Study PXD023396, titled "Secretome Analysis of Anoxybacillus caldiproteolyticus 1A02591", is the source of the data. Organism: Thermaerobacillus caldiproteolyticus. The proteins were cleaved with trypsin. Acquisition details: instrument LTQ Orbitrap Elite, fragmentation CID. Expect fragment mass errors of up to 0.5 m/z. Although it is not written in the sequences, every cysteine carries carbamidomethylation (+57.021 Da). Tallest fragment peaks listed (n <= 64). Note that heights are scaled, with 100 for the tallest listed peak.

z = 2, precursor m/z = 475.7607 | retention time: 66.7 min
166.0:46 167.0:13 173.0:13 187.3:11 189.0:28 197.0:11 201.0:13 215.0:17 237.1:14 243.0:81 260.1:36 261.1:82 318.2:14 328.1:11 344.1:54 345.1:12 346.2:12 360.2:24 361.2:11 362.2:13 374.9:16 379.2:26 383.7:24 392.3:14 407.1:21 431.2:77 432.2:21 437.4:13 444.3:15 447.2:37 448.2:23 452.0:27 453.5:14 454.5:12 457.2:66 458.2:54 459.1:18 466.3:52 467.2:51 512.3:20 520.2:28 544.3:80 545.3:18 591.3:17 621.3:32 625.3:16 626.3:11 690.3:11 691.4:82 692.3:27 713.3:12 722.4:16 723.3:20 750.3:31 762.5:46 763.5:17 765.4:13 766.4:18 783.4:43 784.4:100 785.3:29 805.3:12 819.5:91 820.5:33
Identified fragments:
261.1,y2 +NK
360.2,y3 +V
431.2,y4 +A
544.3,y5 +L
691.4,y6 +F
762.5,y7 +A
819.5,y8 +G
189.0,b2 +MG
260.1,b3 +A
407.1,b4 +F
520.2,b5 +L
591.3,b6 +A
690.3,b7 +V
432.2,y4 13C
545.3,y5 13C
692.3,y6 13C
763.5,y7 13C
820.5,y8 13C
Peptide: MGAFLAVNK, 99%
Modified residues: none | Molecular formula: C43H71N11O11S | Calculated mass: 949.5055 Da | Error: +1.4 ppm | Explained intensity: 38% | From protein: Probable cytosol aminopeptidase (pepA, A0A7V9Z7X7) | Position in protein: 229-237 | Measured neutral mass: 949.507 Da | Cleavage: one end was not made by the enzyme | Order not fixed by the main ion series: N8-K9